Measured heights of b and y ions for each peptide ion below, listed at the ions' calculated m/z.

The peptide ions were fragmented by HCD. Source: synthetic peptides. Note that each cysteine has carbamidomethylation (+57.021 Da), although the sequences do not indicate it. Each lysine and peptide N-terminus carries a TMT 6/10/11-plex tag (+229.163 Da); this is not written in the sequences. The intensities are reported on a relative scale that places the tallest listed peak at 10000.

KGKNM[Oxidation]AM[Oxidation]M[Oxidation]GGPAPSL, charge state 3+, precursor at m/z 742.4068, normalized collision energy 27
219.134 (500) "y(2)"
316.187 (10000) "y(3)"
387.224 (100) "y(4)"
484.277 (600) "y(5)"
541.298 (200) "y(6)"
558.379 (100) "b(4)(2+)"
598.320 (200) "y(7)"
631.897 (100) "b(5)(2+)"
667.415 (200) "b(6)(2+)"
740.933 (500) "b(7)(2+)"
814.451 (400) "b(8)(2+)"
842.961 (600) "b(9)(2+)"
871.472 (1801) "b(10)(2+)"
955.517 (9199) "b(12)(2+)"
1004.043 (200) "b(13)(2+)"

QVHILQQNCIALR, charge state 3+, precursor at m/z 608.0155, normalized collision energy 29
175.119 (2000) "y(1)"
236.666 (200) "y(4)(2+)"
288.203 (600) "y(2)"
297.682 (9902) "b(3)(2+)"
354.224 (6401) "b(4)(2+)"
358.229 (400) "b(1)"
359.240 (1000) "y(3)"
410.766 (2700) "b(5)(2+)"
457.297 (1500) "b(2)"
472.324 (1300) "y(4)"
474.795 (2700) "b(6)(2+)"
501.761 (600) "y(8)(2+)"
538.824 (1000) "b(7)(2+)"
594.356 (10000) "b(3)"
595.846 (700) "b(8)(2+)"
675.861 (500) "b(9)(2+)"
707.440 (1200) "b(4)"
746.398 (1700) "y(6)"
767.922 (600) "b(11)(2+)"
874.456 (1899) "y(7)"
1002.515 (1899) "y(8)"
1115.599 (1300) "y(9)"

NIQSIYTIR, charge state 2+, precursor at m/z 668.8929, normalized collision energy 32
175.119 (10000) "y(1)"
288.203 (1000) "y(2)"
344.213 (2800) "b(1)"
389.251 (500) "y(3)"
457.297 (1300) "b(2)"
552.314 (500) "y(4)"
585.356 (1400) "b(3)"
665.398 (400) "y(5)"
672.388 (2500) "b(4)"
752.430 (1000) "y(6)"
785.472 (3301) "b(5)"
880.489 (2100) "y(7)"
948.535 (2100) "b(6)"
993.573 (3000) "y(8)"

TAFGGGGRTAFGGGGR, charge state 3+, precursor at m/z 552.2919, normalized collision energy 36
175.119 (6401) "y(1)"
232.140 (400) "y(2)"
275.640 (900) "y(6)(2+)"
289.162 (800) "y(3)"
331.218 (3201) "b(1)"
346.183 (1400) "y(4)"
361.683 (200) "y(8)(2+)"
402.255 (3999) "b(2)"
403.205 (8198) "y(5)"
439.733 (400) "y(9)(2+)"
467.259 (6099) "b(8)(2+)"
496.755 (400) "y(11)(2+)"
517.783 (1100) "b(9)(2+)"
525.265 (900) "y(12)(2+)"
549.323 (3401) "b(3)"
550.273 (8599) "y(6)"
553.301 (2300) "b(10)(2+)"
553.776 (4099) "y(13)(2+)"
606.345 (2400) "b(4)"
621.310 (7202) "y(7)"
626.835 (2000) "b(11)(2+)"
627.310 (4800) "y(14)(2+)"
655.346 (2800) "b(12)(2+)"
662.829 (6899) "y(15)(2+)"
683.857 (3799) "b(13)(2+)"
712.368 (4299) "b(14)(2+)"
720.388 (3000) "b(6)"
722.358 (10000) "y(8)"
740.878 (8999) "b(15)(2+)"
777.409 (2200) "b(7)"
1324.651 (400) "y(15)"

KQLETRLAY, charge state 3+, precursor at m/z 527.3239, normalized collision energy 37
182.081 (4443) "y(1)"
253.118 (1666) "y(2)"
294.218 (2778) "b(1)(2+)"
358.247 (3518) "b(2)(2+)"
414.789 (3889) "b(3)(2+)"
479.310 (10000) "b(4)(2+)"
522.303 (1666) "y(4)"
529.834 (4075) "b(5)(2+)"
607.885 (926) "b(6)(2+)"
623.351 (7778) "y(5)"
752.394 (2407) "y(6)"
865.478 (2593) "y(7)"
957.613 (370) "b(4)"
993.536 (3333) "y(8)"

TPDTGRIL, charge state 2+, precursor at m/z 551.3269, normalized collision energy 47
132.102 (700) "y(1)"
245.186 (1100) "y(2)"
331.218 (8398) "b(1)"
401.287 (600) "y(3)"
428.271 (400) "b(2)"
429.238 (1300) "b(6)(2+)"
458.309 (1000) "y(4)"
543.298 (7900) "b(3)"
559.356 (10000) "y(5)"
644.345 (1200) "b(4)"
674.383 (1100) "y(6)"
701.367 (1400) "b(5)"
771.436 (2100) "y(7)"

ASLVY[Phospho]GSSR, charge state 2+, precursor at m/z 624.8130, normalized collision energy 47
175.119 (10000) "y(1)"
262.151 (2700) "y(2)"
301.207 (4600) "b(1)"
349.183 (900) "y(3)"
388.239 (7798) "b(2)"
406.204 (1600) "y(4)"
501.323 (9600) "b(3)"
600.392 (5801) "b(4)"
649.234 (700) "y(5)"
748.303 (600) "y(6)"
843.422 (700) "b(5)"
861.387 (400) "y(7)"
900.443 (400) "b(6)"
948.419 (600) "y(8)"
1074.507 (600) "b(8)"

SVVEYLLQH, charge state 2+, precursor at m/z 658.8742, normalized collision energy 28
156.077 (10000) "y(1)"
284.135 (2200) "y(2)"
397.219 (1200) "y(3)"
416.271 (200) "b(2)"
510.303 (400) "y(4)"
515.339 (400) "b(3)"
644.382 (2100) "b(4)"
673.367 (400) "y(5)"
807.445 (4700) "b(5)"
920.529 (9502) "b(6)"
1033.613 (9600) "b(7)"
1161.672 (9502) "b(8)"

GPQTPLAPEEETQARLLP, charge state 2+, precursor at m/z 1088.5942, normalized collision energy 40
287.192 (7002) "b(1)"
384.244 (1600) "b(2)"
512.303 (10000) "b(3)"
613.351 (7900) "b(4)"
697.436 (1000) "y(6)"
710.403 (400) "b(5)"
798.483 (2300) "y(7)"
823.488 (4800) "b(6)"
894.525 (6001) "b(7)"
927.526 (2200) "y(8)"
1056.568 (2000) "y(9)"
1120.620 (500) "b(9)"
1249.663 (500) "b(10)"
1282.664 (3999) "y(11)"
1353.701 (1400) "y(12)"
1378.705 (600) "b(11)"
1466.785 (500) "y(13)"
1563.838 (3401) "y(14)"
1664.885 (500) "y(15)"